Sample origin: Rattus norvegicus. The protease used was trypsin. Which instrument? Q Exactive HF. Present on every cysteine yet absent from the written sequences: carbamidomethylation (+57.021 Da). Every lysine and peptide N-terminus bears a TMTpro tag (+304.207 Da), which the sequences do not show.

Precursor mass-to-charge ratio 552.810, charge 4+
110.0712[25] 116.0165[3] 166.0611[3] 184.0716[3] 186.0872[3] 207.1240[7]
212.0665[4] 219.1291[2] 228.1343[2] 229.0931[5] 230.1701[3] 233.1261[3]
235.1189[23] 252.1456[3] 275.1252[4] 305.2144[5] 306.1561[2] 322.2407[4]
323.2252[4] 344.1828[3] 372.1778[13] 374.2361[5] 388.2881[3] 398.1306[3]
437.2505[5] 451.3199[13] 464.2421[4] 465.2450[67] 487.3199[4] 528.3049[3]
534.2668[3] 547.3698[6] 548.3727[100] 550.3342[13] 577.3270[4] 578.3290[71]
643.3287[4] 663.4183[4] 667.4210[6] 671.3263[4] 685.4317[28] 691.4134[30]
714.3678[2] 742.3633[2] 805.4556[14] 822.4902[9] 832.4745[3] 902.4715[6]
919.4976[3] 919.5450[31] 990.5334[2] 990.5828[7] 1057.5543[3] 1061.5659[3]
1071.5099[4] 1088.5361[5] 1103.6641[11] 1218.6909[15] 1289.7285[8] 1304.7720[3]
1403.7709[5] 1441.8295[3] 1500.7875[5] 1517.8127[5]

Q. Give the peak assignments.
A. 548.3727: y2, 578.3290: b2, 465.2450: b1, 919.5450: y5, 691.4134: b3, 685.4317: y3, 110.0712: Imm-H, 235.1189: PH internal, 1218.6909: y8, 805.4556: b4, 550.3342: a2, 451.3199: y1, 372.1778: PHH internal, 1103.6641: y7, 822.4902: y4, 1289.7285: y9, 207.1240: PH-28 internal, 990.5828: y6, 667.4210: y3-18, 902.4715: b5-17, 1517.8127: y11, 437.2505: a1, 1088.5361: b7-17, 305.2144: intact tag, 229.0931: NN internal, 1500.7875: y11-17, 1403.7709: y10, 275.1252: HH internal, 663.4183: a3, 186.0872: NA internal, 919.4976: b5, 228.1343: LN internal, 990.5334: b6, 306.1561: APH internal

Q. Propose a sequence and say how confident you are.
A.
#1 CLLNNADLAPHHPK (prob. 0.99)

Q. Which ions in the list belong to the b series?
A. b1, b2, b3, b4, b5 and b6.

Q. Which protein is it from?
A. Receptor-type tyrosine-protein phosphatase S (Ptprs, Q64605), residues 1298 to 1311; it is shared, with other genes numbering 2.

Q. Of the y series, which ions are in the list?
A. y1, y2, y3, y4, y5, y6, y7, y8, y9, y10 and y11.